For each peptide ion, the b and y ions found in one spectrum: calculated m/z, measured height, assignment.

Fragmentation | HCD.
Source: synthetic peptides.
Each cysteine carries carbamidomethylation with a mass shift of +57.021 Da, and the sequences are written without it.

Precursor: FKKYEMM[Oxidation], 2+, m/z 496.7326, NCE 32
166.05 ... 1000 = y(1)+
276.17 ... 250 = b(2)+
297.09 ... 370 = y(2)+
348.69 ... 20 = b(5)++
404.27 ... 40 = b(3)+
414.21 ... 140 = b(6)++
423.20 ... 230 = y(6)++
426.14 ... 40 = y(3)+
567.33 ... 80 = b(4)+
589.20 ... 70 = y(4)+
696.37 ... 130 = b(5)+
717.29 ... 620 = y(5)+
827.41 ... 200 = b(6)+
845.39 ... 240 = y(6)+

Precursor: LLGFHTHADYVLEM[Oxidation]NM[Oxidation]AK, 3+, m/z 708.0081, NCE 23
147.11 ... 60 = y(1)+
218.15 ... 70 = y(2)+
227.18 ... 210 = b(2)+
284.20 ... 20 = b(3)+
365.19 ... 20 = y(3)+
378.16 ... 20 = y(6)++
434.70 ... 270 = y(7)++
439.24 ... 70 = b(8)++
479.23 ... 100 = y(4)+
484.23 ... 20 = y(8)++
496.75 ... 310 = b(9)++
578.28 ... 880 = b(10)++
626.26 ... 180 = y(5)+
627.82 ... 1000 = b(11)++
684.36 ... 390 = b(12)++
748.88 ... 220 = b(13)++
755.31 ... 570 = y(6)+
777.85 ... 20 = y(13)++
806.43 ... 60 = b(7)+
822.40 ... 60 = b(14)++
846.38 ... 80 = y(14)++
868.39 ... 760 = y(7)+
879.42 ... 20 = b(15)++
919.91 ... 20 = y(15)++
948.42 ... 600 = y(16)++
952.94 ... 30 = b(16)++
967.46 ... 110 = y(8)+
988.46 ... 30 = b(17)++
992.49 ... 80 = b(9)+
1004.97 ... 20 = y(17)++
1130.52 ... 80 = y(9)+
1155.56 ... 120 = b(10)+
1245.55 ... 30 = y(10)+
1254.63 ... 110 = b(11)+

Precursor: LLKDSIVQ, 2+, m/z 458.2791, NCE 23
147.08 ... 1000 = y(1)+
227.18 ... 170 = b(2)+
246.14 ... 240 = y(2)+
557.33 ... 50 = b(5)+
670.41 ... 390 = b(6)+
689.38 ... 560 = y(6)+
769.48 ... 700 = b(7)+
802.47 ... 240 = y(7)+